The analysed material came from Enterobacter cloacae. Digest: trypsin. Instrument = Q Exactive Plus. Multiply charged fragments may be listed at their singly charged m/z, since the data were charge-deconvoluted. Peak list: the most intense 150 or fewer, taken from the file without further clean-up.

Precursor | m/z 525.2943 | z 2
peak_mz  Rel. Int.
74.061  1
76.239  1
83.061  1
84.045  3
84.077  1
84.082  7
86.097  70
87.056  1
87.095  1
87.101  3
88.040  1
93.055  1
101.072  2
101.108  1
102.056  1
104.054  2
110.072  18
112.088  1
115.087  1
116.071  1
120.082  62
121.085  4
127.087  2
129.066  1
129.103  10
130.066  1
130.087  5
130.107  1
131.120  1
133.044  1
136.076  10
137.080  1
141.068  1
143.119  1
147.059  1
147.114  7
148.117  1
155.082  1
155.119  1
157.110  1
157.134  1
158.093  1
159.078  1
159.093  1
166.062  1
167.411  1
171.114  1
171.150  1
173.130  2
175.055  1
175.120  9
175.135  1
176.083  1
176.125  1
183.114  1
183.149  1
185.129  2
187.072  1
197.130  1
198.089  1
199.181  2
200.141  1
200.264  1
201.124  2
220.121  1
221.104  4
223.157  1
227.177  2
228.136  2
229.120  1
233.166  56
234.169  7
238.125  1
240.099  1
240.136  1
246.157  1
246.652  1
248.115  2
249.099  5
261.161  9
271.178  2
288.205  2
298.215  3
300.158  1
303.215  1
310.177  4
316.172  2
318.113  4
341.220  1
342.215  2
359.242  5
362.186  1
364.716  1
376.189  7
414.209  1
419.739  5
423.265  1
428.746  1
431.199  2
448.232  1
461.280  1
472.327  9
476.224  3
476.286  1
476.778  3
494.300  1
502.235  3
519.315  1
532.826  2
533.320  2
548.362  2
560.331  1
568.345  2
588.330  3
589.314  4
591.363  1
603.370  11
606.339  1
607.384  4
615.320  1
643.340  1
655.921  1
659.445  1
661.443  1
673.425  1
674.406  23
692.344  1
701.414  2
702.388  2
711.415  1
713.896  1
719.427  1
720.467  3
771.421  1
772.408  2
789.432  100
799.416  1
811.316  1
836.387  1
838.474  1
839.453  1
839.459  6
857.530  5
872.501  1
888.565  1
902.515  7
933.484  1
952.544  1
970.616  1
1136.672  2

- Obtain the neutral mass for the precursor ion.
  Neutral mass = 2 × (m/z − 1.00728) = 1048.574 Da.

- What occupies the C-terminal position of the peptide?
  R = arginine.

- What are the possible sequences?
  FIDAMLAIR (0.99)

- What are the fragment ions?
  789.432 y7, 86.097 immonium L/I, 120.082 immonium F, 233.166 a2, 674.406 y6, 603.370 y5, 472.327 y4, 175.120 y1, 261.161 b2, 902.515 y8, 234.169 a2 13C, 376.189 b3, 359.242 y3, 318.113 int DAM, 121.085 immonium F 13C, 298.215 int LAI, 87.101 immonium L/I 13C, 104.054 immonium M, 431.199 int IDAM, 185.129 int LA, 288.205 y2, 271.178 y2-NH3, 342.215 y3-NH3, 772.408 y7-NH3, 201.124 int ID-CO, 316.172 int AML, 229.120 int ID, 771.421 y7-H2O, 158.093 y1-NH3, 300.158 int IDA, 157.134 int LA-CO, 88.040 immonium D, 187.072 int DA, 159.078 int DA-CO, 112.088 immonium R-NH3, 157.110 y1-H2O, 176.125 y1 13C

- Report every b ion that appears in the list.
  b2 and b3.